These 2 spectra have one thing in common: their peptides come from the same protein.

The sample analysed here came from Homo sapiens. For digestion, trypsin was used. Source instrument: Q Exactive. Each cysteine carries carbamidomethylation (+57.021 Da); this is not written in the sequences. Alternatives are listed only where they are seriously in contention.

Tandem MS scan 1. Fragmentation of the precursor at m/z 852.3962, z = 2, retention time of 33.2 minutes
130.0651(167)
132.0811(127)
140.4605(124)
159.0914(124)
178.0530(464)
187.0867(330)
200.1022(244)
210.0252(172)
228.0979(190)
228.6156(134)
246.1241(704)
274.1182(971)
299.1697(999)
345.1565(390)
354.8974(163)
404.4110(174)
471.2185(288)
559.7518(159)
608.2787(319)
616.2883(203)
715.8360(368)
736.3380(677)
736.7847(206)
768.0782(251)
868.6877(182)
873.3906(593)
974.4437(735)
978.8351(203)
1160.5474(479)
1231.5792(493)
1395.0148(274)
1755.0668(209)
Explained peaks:
mz,ion
159.0914,W immonium
200.1022,AQ internal
246.1241,a2
274.1182,b2
299.1697,y3
345.1565,b3
471.2185,y5
608.2787,y6
616.2883,y13++
715.8360,y15++
736.3380,y8
873.3906,y9
974.4437,y10
1160.5474,y12
1231.5792,y13
Best match: SWAQASVTHGAHGDGGR[Label:13C(6)15N(4)]
Assignment confidence: near certain
Alternative assignments: none close

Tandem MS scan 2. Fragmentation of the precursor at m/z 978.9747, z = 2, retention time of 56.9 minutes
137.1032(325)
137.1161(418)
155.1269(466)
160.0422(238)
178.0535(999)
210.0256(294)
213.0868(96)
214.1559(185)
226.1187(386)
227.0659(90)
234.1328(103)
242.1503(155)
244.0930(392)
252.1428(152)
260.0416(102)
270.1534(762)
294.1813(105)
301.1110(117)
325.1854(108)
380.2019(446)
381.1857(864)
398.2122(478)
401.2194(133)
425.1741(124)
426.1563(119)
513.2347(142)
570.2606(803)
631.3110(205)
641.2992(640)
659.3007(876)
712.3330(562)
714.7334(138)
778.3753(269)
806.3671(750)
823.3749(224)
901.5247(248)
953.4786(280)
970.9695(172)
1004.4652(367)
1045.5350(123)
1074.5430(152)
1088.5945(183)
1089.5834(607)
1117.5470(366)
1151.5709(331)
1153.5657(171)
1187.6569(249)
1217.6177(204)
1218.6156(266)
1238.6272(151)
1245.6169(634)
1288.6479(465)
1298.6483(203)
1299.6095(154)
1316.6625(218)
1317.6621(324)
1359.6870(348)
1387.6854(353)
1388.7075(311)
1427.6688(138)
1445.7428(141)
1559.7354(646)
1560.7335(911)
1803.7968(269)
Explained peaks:
mz,ion
137.1161,y1-H2O
155.1269,y1
214.1559,LQ-CO internal
242.1503,LQ internal
244.0930,DQ internal
252.1428,y2-H2O
270.1534,y2
380.2019,y3-H2O
381.1857,y3-NH3
398.2122,y3
401.2194,b3
513.2347,y4
570.2606,y5
631.3110,a5
641.2992,y6
659.3007,b5
712.3330,y7
778.3753,a6
806.3671,b6
823.3749,y8-NH3
953.4786,y9
1004.4652,b8
1117.5470,b9
1151.5709,y11
1217.6177,a10
1218.6156,a10 13C
1245.6169,b10
1288.6479,a11
1298.6483,y12
1299.6095,b11-NH3
1316.6625,b11
1317.6621,b11 13C
1359.6870,a12
1387.6854,b12
1427.6688,y13
1559.7354,b14
1560.7335,b14 13C
Best match: FSR[Label:13C(6)15N(4)]EEFPTLQAAGDQDK[Label:13C(6)15N(2)]
Assignment confidence: near certain
Alternative assignments: none close

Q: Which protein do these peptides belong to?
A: Protein PRRC2A (PRRC2A, P48634).